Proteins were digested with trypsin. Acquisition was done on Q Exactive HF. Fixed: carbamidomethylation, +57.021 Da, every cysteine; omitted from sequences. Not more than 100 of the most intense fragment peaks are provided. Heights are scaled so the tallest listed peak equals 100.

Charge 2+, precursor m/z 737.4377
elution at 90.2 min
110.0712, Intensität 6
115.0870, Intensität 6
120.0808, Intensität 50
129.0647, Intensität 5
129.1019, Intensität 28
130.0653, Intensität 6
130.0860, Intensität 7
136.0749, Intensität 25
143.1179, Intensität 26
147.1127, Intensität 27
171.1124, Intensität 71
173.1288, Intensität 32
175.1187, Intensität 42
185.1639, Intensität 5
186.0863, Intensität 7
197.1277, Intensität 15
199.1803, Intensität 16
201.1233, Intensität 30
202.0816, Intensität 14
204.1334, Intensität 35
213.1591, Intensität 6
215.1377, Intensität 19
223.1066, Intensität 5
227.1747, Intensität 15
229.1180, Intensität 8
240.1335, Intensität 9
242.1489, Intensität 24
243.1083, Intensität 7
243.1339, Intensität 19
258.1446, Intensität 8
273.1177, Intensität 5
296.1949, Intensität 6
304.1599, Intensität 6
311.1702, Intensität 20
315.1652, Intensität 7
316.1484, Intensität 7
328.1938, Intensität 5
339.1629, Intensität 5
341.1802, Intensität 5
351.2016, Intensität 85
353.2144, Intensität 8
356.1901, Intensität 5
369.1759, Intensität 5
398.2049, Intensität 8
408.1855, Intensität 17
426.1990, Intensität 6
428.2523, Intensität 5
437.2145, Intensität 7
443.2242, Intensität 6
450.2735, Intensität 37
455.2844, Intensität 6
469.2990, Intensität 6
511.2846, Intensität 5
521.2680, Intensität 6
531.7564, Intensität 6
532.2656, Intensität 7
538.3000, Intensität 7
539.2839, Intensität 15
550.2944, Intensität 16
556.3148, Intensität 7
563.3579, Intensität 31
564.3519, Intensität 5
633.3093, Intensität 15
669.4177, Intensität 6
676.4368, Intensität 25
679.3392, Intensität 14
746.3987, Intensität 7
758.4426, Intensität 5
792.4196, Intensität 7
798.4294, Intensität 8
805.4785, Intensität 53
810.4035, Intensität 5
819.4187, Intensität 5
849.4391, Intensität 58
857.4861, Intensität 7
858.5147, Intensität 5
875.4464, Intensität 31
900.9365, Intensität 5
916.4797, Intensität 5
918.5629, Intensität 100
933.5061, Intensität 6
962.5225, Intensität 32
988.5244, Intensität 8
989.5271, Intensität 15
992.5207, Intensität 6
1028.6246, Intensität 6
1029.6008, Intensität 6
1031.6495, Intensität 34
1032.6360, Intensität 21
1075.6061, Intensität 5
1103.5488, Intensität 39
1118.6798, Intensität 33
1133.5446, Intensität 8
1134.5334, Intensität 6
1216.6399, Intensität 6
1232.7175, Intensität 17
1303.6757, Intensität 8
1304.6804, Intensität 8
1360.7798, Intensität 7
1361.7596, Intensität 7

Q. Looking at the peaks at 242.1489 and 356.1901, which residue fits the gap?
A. Gap: 114.0412 | Match: asparagine (N) | Residue mass: 114.0429

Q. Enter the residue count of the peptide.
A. A total of 14 residues.

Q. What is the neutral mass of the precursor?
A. Using (m/z − 1.00728) × 2, the mass is 1472.861 Da.

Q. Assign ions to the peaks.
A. 147.1127 is y1; 204.1334 is y2; 351.2016 is y3; 450.2735 is y4; 563.3579 is y5; 676.4368 is y6; 805.4785 is y7; 918.5629 is y8; 1031.6495 is y9; 1118.6798 is y10; 1232.7175 is y11; 1360.7798 is y13; 171.1124 is b2; 242.1489 is b3; 356.1901 is b4; 443.2242 is b5; 798.4294 is b8; 129.1019 is y1-18; 130.0860 is y1-17; 339.1629 is b4-17; 426.1990 is b5-17; 538.3000 is b6-18; 539.2839 is b6-17; 143.1179 is a2; 129.0647 is internal GA; 173.1288 is internal SL-28; 185.1639 is internal LV-28; 186.0863 is internal AN; 199.1803 is internal LL-28; 201.1233 is internal SL; 202.0816 is internal NS; 213.1591 is internal LV; 215.1377 is internal LE-28; 227.1747 is internal LL; 243.1083 is internal GAN; 243.1339 is internal LE; 273.1177 is internal ANS; 315.1652 is internal NSL; 428.2523 is internal NSLL; 455.2844 is internal EILV; 469.2990 is internal LLEI; 120.0808 is Imm-F

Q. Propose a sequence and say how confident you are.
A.
  LGANSLLEILVFGK (confidence 99%)

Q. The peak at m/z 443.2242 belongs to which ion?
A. m/z 443.2242 = b5; the first 5 residues (LGANS), charge 1+.

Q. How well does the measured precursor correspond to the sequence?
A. With a calculated m/z of 737.4374, the error comes to +0.4 ppm.

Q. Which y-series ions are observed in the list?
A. y1, y2, y3, y4, y5, y6, y7, y8, y9, y10, y11 and y13.